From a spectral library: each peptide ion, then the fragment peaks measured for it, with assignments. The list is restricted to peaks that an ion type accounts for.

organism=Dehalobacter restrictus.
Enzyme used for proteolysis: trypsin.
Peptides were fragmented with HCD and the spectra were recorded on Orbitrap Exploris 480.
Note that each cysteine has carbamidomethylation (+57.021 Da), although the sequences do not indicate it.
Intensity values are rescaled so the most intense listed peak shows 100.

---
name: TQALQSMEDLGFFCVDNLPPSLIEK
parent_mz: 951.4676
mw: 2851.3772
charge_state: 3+
mass_to_charge: [120.081, 129.102, 130.086, 133.043, 147.113, 211.144, 216.099, 230.114, 232.112, 242.151, 258.145, 259.129, 260.107, 276.156, 301.151, 308.106, 375.134, 389.238, 395.230, 414.235, 489.176, 508.314, 542.293, 629.327, 637.354, 686.409, 765.447, 783.461, 896.545, 982.491, 1004.436, 1010.592, 1125.615, 1156.528, 1174.538, 1224.681]
h: [41, 5, 6, 7, 7, 3, 4, 14, 4, 3, 5, 20, 3, 5, 18, 7, 5, 3, 6, 5, 3, 8, 5, 3, 6, 9, 5, 100, 3, 14, 4, 3, 9, 3, 5, 5]
assignment: ["imm. F", "y1-H2O+", "y1-NH3+", "imm. C(cam)", "y1+", "internal-LP", "internal-QS", "b2+", "internal-CV-CO", "internal-LQ", "y2-H2O+", "y2-NH3+", "internal-CV", "y2+", "b3+", "internal-FC", "internal-CVD", "y3+", "internal-LPPS", "b4+", "internal-CVDN", "internal-PPSLI", "b5+", "b6+", "internal-PPSLIE", "y6+", "y7-H2O+", "y7+", "y8+", "y17++", "b9+", "y9+", "y10+", "b11-H2O+", "b11+", "y11+"]
Probability: 99%

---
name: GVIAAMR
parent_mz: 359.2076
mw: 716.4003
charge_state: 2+
mass_to_charge: [112.087, 129.102, 157.097, 157.133, 158.092, 175.090, 175.119, 185.128, 185.165, 203.085, 213.160, 256.166, 270.181, 281.162, 289.133, 306.160, 377.196, 431.207, 448.233, 544.288, 561.317]
h: [1, 83, 18, 8, 5, 2, 24, 9, 3, 2, 1, 5, 5, 2, 11, 5, 34, 4, 100, 2, 73]
assignment: ["imm. R-NH3", "a2+", "b2+", "internal-IA-CO", "y1-NH3+", "internal-AM-CO", "y1+", "internal-IA", "internal-VI-CO", "internal-AM", "internal-VI", "internal-IAA", "b3+", "y5++", "y2-NH3+", "y2+", "y3+", "y4-NH3+", "y4+", "y5-NH3+", "y5+"]
Probability: 98%

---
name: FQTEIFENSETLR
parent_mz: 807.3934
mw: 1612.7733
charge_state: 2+
mass_to_charge: [120.081, 175.119, 203.103, 212.103, 213.087, 230.114, 231.098, 259.108, 276.135, 344.180, 359.174, 360.154, 377.182, 389.251, 488.214, 506.225, 518.294, 605.328, 719.367, 724.854, 830.400, 848.410, 978.455, 995.479, 1108.563, 1219.598, 1237.605, 1320.647, 1321.639, 1338.653, 1449.695]
h: [100, 22, 4, 5, 6, 4, 13, 18, 49, 6, 8, 4, 11, 8, 8, 7, 4, 7, 24, 4, 3, 34, 5, 97, 47, 4, 29, 4, 5, 76, 4]
assignment: ["imm. F", "y1+", "internal-TE-CO", "internal-QT-H2O", "internal-TE-H2O", "internal-QT", "internal-TE", "b2-NH3+", "b2+", "internal-TEI", "b3-H2O+", "b3-NH3+", "b3+", "y3+", "b4-H2O+", "b4+", "y4+", "y5+", "y6+", "y12-H2O++", "y7-H2O+", "y7+", "y8-NH3+", "y8+", "y9+", "y10-H2O+", "y10+", "y11-H2O+", "y11-NH3+", "y11+", "y12-NH3+"]
Probability: 99%

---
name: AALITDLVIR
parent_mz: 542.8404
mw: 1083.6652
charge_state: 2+
mass_to_charge: [115.087, 143.081, 157.133, 175.119, 185.128, 187.145, 199.181, 215.139, 227.175, 256.166, 271.178, 288.204, 330.166, 341.255, 369.250, 370.247, 387.272, 406.256, 415.257, 429.233, 443.251, 462.797, 500.355, 615.382, 699.407, 716.429, 811.505, 829.513, 942.597, 1013.632]
h: [11, 14, 2, 9, 2, 1, 18, 2, 5, 36, 4, 3, 5, 3, 1, 1, 5, 1, 1, 3, 2, 3, 27, 18, 1, 100, 3, 52, 13, 1]
assignment: ["a2+", "b2+", "internal-AL-CO", "y1+", "internal-AL", "internal-IT-CO", "internal-LI-CO", "internal-IT", "internal-LI", "b3+", "y2-NH3+", "y2+", "internal-ITD", "a4+", "b4+", "y3-NH3+", "y3+", "y7-H2O++", "y7++", "internal-TDLV", "internal-LITD", "y8-H2O++", "y4+", "y5+", "y6-NH3+", "y6+", "y7-H2O+", "y7+", "y8+", "y9+"]
Probability: 99%